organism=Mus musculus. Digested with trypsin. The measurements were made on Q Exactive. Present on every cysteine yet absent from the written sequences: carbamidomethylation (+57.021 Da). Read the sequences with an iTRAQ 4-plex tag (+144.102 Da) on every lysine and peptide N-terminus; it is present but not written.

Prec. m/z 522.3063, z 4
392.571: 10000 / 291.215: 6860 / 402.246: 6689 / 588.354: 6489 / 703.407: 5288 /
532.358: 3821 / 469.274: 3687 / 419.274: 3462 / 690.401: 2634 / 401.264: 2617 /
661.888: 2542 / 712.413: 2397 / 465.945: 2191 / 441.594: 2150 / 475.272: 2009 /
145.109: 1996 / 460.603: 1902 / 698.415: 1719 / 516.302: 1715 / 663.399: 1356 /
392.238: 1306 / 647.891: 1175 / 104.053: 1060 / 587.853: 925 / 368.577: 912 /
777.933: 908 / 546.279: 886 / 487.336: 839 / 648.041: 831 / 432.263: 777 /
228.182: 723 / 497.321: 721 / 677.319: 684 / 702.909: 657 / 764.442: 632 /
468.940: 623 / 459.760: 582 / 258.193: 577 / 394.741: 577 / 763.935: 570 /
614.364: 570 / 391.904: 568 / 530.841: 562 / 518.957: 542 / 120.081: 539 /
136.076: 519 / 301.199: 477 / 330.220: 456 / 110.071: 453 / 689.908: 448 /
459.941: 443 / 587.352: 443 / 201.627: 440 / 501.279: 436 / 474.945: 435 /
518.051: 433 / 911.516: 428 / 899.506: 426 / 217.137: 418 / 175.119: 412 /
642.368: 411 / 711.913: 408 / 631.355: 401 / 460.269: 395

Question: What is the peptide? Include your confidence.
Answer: {"IKEEKDFTMLQK": "99%"}

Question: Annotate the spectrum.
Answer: 392.571 b6 3+, 291.215 y1, 402.246 y2-NH3, 588.354 b6 2+, 703.407 b8-H2O 2+, 532.358 y3, 419.274 y2, 401.264 y2-H2O, 661.888 b7 2+, 712.413 b8 2+, 441.594 b7 3+, 475.272 b8 3+, 145.109 tag ion, 663.399 y4, 104.053 immonium M, 777.933 b9 2+, 764.442 y5, 258.193 b1, 394.741 b4 2+, 530.841 b5 2+, 518.957 b9 3+, 120.081 immonium F, 330.220 b3 2+, 201.627 y2-NH3 2+, 518.051 p-NH3 4+, 911.516 y6